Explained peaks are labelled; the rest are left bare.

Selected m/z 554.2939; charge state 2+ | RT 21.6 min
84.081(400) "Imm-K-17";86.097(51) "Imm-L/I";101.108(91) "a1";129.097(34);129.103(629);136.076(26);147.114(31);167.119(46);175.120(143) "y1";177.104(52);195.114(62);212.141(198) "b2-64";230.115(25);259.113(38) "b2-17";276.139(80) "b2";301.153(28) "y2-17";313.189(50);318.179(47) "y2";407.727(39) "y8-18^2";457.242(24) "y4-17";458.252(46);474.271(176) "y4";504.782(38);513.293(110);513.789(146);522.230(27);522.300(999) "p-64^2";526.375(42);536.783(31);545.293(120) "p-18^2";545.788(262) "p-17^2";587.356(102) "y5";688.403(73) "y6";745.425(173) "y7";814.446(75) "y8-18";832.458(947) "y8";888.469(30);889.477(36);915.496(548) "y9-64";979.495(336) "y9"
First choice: KM[+15.9949]SGTIGVE[+14.0157]R [highly likely]
Molecular formula: C45H82N14O16S
Share of listed intensity explained: 77%
Bonds covered: 8 of 9
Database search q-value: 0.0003
Species: Prevotella intermedia
Precursor neutral mass: 1106.573 Da
Residues whose order the peaks leave open: G7-V8

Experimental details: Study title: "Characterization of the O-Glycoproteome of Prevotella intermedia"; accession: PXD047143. Taxon: Prevotella intermedia ATCC 25611 = DSM 20706. The sample: strain: ATCC 25611. The digest was prepared with trypsin. These spectra were measured on Orbitrap Fusion Lumos.